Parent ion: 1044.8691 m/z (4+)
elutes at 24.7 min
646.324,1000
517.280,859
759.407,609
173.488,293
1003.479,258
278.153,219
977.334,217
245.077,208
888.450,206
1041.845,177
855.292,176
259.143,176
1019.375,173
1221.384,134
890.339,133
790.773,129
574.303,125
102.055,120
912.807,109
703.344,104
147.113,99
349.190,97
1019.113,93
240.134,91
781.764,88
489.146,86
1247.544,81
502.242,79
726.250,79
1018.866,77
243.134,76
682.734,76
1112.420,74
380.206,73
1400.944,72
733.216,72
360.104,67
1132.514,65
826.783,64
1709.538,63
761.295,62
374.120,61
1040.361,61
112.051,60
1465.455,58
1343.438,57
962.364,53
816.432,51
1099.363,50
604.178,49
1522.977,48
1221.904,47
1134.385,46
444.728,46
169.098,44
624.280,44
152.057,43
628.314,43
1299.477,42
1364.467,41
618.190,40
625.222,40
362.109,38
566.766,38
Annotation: 147.113 = y1 +K | 278.153 = y2 +M | 349.190 = y3 +A | 517.280 = y5 +PA | 259.143 = y5^2 | 646.324 = y6 +E | 759.407 = y7 +I | 380.206 = y7^2 | 888.450 = y8 +E | 444.728 = y8^2 | 1003.479 = y9 +D | 502.242 = y9^2 | 1132.514 = y10 +E | 566.766 = y10^2 | 1247.544 = y11 +D | 624.280 = y11^2 | 1112.420 = y19^2 | 761.295 = b6 | 890.339 = b7 +E | 1019.375 = b8 +E | 625.222 = b10^2 +DD | 1364.467 = b11 +D | 682.734 = b11^2 | 726.250 = b12^2 +S | 790.773 = b13^2 +E | 855.292 = b14^2 +E | 912.807 = b15^2 +D | 977.334 = b16^2 +E | 1041.845 = b17^2 +E | 1099.363 = b18^2 +D | 1221.384 = b20^2 +DE | 1343.438 = b22^2 +DE | 1400.944 = b23^2 +D | 1465.455 = b24^2 +E | 1522.977 = b25^2 +D | 1709.538 = b28^2 +EDE | 628.314 = y6-H2O | 781.764 = b13-H2O^2 | 1040.361 = parent-H2O^4 | 169.098 = int PA | 240.134 = int PAA | 243.134 = int EI | 245.077 = int ED | 360.104 = int EDD | 374.120 = int DEE | 489.146 = int EEDD | 102.055 = Imm-E
Assignment: K[+57.0215]EDSDEEEDDDSEEDEEDDEDEDEDEDEIEPAAMK (very weak) or [+57.0215]-KEDSDEEEDDDSEEDEEDDEDEDEDEDEIEPAAMK (very weak) or KEDSDE[+57.0215]EEDDDSEEDEEDDEDEDEDEDEIEPAAMK (very weak) or KED[+57.0215]SDEEEDDDSEEDEEDDEDEDEDEDEIEPAAMK (very weak)
Observed mass: 4175.447 Da

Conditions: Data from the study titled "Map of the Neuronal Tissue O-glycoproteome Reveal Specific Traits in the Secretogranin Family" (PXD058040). The analysed material came from Homo sapiens. Experimental condition: strain: SH-SY5Y; material: conditioned culture medium (secretome); genotype: wild type; medium: serum-free RPMI. Cleaved with trypsin. MS2 spectra: HCD, acquired on Orbitrap Fusion.